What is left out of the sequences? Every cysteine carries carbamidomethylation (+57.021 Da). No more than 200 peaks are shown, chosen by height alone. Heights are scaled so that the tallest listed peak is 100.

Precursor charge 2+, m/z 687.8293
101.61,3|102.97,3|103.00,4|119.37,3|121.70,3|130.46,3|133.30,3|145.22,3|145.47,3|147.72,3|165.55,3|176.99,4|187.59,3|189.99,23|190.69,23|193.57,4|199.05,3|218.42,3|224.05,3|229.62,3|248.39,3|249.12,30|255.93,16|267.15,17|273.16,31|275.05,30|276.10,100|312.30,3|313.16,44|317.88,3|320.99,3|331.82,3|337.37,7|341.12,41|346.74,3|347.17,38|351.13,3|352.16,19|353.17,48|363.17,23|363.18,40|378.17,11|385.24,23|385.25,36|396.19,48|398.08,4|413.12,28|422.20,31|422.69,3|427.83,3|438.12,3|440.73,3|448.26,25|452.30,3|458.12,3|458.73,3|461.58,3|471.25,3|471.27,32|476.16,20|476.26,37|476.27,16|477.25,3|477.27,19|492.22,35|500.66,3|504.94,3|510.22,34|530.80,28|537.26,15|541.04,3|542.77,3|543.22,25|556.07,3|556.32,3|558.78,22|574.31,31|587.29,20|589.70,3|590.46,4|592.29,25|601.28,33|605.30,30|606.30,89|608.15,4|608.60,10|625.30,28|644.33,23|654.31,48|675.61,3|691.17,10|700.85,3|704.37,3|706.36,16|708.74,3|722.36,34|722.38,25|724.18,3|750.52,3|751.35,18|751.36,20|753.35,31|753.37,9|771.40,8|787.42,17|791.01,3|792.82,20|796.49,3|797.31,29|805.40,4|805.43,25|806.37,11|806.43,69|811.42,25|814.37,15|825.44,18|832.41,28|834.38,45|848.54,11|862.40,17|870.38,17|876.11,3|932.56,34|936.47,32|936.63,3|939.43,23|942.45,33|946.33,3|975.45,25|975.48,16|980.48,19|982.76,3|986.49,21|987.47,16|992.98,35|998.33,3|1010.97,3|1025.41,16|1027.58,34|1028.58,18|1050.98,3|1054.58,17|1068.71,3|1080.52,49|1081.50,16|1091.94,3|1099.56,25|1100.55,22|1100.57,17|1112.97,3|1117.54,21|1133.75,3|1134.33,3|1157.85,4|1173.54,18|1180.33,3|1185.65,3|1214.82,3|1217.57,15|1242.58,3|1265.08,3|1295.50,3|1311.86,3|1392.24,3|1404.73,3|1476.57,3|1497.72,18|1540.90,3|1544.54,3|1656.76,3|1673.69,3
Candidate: FFTVEPQHIPC
Confidence: almost certain, 98%
Could also be: nothing close
Calculated monoisotopic mass: 1373.6438 Da; Mass error: +0.2 ppm; Bond coverage: 5 of 10; From protein: Exportin-T (XPOT, O43592); Precursor neutral mass: 1373.644 Da; Peptide ends: one end was not made by the enzyme
Ion assignments: 276.10: y2; 654.31: y5; 751.36: y6; 1080.52: y9; 396.19: b3; 1099.56: b9; 862.40: y7-H2O; 477.25: b4-H2O; 606.30: b5-H2O; 267.15: a2; 1100.55: b9 iso1; 1100.57: b9 iso1

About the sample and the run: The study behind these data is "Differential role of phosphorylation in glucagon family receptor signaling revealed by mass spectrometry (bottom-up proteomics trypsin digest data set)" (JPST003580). The specimen is from Homo sapiens. Sample conditions: strain: FreeStyle 293-F; material: cells; treatment: vehicle (DMSO); time: 10 min. The sample was digested using trypsin.